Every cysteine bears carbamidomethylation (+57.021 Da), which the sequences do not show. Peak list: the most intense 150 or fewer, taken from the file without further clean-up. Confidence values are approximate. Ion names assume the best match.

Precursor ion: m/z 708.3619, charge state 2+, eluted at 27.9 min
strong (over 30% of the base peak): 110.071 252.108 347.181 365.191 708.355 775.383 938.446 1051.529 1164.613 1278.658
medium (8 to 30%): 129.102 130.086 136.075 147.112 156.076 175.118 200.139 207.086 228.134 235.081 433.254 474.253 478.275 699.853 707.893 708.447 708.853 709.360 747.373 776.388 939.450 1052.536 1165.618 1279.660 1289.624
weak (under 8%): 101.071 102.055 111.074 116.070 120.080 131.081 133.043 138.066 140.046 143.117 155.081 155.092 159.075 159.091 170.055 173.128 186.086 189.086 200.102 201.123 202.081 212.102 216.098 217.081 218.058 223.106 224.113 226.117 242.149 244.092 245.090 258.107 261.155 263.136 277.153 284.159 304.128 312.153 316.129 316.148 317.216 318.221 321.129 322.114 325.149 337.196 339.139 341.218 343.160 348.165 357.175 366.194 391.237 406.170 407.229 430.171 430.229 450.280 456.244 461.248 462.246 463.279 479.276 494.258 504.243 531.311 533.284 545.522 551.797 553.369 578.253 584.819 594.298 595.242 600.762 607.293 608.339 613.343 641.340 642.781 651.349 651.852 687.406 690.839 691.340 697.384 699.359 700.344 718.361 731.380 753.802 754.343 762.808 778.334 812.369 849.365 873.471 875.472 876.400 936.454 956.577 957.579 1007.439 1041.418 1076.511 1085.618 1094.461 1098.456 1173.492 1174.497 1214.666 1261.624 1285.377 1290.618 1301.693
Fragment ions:
- 175.118: y1
- 462.246: y4
- 533.284: y5
- 718.361: y7
- 775.383: y8
- 938.446: y9
- 1051.529: y10
- 1164.613: y11
- 1278.658: y12
- 252.108: b2
- 365.191: b3
- 478.275: b4
- 641.340: b5
- 1261.624: y12-17
- 235.081: b2-17
- 347.181: b3-18
- 348.165: b3-17
- 461.248: b4-17
- 224.113: a2
- 337.196: a3
- 450.280: a4
- 613.343: a5
- 699.359: precursor-18(2+)
- 699.853: precursor-17(2+)
- 186.086: GQ internal
- 200.102: QA internal
- 200.139: NL-28 internal
- 228.134: NL internal
- 277.153: IY internal
- 341.218: NLI internal
- 406.170: YGGQ internal
- 101.071: Q immonium
- 110.071: H immonium
- 136.075: Y immonium
- 111.074: H immonium iso1
- 366.194: b3 iso1
- 479.276: b4 iso1
- 776.388: y8 iso1
- 939.450: y9 iso1
- 1052.536: y10 iso1
- 1165.618: y11 iso1
- 1279.660: y12 iso1
Best candidate: HNLIYGGQAGMVR (confident)
Chemical formula: C61H98N20O17S; Monoisotopic mass: 1414.7140 Da; Share of listed intensity explained: 59%; Bonds covered: 9 of 12; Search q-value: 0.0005; Neutral mass: 1414.709 Da; Order not shown by the fragments: G7-Q8, G10-V12

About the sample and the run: Organism: Actinia fragacea. Recorded for this sample: extract: SDT buffer protein extract, trypsin digest. The enzyme used for digestion was trypsin. The peptides were measured on Q Exactive HF.